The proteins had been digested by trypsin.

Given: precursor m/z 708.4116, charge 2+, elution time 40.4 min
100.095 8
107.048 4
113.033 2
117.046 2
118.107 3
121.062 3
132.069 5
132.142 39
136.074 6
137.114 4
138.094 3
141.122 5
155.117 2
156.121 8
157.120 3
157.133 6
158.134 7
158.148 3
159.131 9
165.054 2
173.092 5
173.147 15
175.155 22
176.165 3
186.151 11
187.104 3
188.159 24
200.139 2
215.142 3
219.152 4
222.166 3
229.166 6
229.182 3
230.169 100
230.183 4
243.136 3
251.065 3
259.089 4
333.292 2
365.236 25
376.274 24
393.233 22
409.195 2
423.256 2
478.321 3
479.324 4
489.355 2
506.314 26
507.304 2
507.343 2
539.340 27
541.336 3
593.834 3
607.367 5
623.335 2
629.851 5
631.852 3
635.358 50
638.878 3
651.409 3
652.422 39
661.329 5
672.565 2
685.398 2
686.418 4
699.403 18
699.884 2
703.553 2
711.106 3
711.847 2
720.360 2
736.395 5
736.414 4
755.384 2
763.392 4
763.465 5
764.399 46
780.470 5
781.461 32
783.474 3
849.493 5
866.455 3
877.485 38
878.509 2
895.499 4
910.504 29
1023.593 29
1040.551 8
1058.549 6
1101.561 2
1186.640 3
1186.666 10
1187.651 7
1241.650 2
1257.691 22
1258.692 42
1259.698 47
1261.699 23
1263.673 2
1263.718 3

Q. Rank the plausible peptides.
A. [TMT6plex]-YLEELYK[TMT6plex] 99%

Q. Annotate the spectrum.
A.
- tag ion, 230.169
- b3, 635.358
- b4, 764.399
- y3, 652.422
- b5, 877.485
- y4, 781.461
- y5, 910.504
- y6, 1023.593
- y2, 539.340
- b2, 506.314
- a1, 365.236
- y1, 376.274
- b1, 393.233
- parent-H2O^2, 699.403
- b6, 1040.551
- immonium Y, 136.074
- a5, 849.493
- a3, 607.367
- EE internal, 259.089
- a2, 478.321

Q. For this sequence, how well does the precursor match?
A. Error -1.9 ppm vs. calculated m/z 708.4130.

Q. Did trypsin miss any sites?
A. Missed cleavages: none.

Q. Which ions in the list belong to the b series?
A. b1, b2, b3, b4, b5 and b6.

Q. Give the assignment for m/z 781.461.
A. Ion: y4. m/z: 781.461. Corresponds to the last 4 residues (ELYK), charge 1+.